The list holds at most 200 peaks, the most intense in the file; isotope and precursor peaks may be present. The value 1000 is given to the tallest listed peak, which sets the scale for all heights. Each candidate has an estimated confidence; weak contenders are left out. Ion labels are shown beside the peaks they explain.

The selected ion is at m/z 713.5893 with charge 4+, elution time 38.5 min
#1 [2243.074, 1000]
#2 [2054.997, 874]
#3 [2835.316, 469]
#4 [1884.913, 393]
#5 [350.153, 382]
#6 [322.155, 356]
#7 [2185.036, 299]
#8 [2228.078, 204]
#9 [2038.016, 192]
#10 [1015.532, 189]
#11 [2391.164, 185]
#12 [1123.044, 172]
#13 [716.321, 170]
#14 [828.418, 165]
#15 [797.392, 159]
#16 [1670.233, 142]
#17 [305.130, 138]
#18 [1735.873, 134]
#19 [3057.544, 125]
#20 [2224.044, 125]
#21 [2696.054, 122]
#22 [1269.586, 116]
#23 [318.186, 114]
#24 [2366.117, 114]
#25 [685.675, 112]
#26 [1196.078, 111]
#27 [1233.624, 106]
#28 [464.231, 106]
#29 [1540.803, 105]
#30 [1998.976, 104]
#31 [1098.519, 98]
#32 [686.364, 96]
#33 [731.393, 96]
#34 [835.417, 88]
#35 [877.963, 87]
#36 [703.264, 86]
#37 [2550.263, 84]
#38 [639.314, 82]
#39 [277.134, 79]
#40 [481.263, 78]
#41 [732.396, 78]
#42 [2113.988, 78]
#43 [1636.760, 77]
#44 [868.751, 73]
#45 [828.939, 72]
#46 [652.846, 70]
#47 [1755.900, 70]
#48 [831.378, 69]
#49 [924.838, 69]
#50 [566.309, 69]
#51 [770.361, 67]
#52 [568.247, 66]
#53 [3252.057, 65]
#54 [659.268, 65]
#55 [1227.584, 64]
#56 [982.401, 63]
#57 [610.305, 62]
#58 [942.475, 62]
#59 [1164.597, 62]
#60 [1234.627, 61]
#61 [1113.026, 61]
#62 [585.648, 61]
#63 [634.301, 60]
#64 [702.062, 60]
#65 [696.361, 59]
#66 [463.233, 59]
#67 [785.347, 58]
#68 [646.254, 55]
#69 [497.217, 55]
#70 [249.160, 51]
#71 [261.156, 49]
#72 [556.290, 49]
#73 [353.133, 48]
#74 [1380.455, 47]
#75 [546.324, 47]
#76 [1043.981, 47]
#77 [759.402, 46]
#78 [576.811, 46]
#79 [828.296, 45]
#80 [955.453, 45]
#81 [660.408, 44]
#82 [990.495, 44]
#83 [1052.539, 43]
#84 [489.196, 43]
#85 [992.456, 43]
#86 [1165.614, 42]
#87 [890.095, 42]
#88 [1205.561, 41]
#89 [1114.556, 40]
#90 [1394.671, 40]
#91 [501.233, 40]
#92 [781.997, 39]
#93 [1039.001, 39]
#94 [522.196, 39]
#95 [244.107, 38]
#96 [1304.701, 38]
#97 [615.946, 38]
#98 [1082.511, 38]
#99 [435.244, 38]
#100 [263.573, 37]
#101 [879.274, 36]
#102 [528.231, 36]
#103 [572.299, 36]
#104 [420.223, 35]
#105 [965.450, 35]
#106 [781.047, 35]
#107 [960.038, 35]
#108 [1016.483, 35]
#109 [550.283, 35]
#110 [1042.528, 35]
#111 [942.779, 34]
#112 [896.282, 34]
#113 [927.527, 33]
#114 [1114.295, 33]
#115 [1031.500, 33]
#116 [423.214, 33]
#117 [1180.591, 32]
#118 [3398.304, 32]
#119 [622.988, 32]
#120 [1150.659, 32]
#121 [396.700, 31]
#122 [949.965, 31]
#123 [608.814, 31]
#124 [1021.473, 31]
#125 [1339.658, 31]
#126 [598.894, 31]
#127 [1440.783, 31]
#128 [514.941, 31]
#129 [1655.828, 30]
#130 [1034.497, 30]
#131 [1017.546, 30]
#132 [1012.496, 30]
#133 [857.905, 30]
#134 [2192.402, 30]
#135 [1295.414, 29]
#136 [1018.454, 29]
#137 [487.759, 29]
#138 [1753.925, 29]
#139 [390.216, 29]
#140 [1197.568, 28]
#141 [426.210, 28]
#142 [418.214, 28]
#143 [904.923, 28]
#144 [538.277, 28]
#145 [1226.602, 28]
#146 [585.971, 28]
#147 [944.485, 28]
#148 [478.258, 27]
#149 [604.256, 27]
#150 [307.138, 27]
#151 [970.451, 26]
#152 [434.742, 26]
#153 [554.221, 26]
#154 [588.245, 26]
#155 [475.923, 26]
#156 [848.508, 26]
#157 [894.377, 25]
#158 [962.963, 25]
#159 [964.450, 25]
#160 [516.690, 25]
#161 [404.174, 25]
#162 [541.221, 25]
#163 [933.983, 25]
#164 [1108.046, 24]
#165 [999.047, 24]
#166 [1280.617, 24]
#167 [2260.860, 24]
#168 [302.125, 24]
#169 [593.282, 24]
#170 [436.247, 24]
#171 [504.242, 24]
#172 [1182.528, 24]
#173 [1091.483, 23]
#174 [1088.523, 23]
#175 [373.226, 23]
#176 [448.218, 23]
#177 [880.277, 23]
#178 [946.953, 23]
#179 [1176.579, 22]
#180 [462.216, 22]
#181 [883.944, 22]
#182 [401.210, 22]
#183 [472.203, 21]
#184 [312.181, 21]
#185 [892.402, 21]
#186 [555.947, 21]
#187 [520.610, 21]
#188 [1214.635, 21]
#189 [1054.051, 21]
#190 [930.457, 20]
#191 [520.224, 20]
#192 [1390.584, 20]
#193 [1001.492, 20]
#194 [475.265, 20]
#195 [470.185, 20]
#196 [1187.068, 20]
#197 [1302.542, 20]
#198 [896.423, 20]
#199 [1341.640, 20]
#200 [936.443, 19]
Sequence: unidentified
Precursor neutral mass: 2850.328 Da

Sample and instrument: Sampled organism(s): Homo sapiens. The study asks which factors drive structural valve deterioration of bioprosthetic heart valves fixed with ethylene glycol diglycidyl ether (EGDE) instead of glutaraldehyde. Proteomes of EGDE-treated bioprosthetic valves explanted because of structural valve deterioration were compared with native aortic valves excised for calcific aortic valve disease. Protein cleavage by trypsin. What were the spectra measured on? maXis.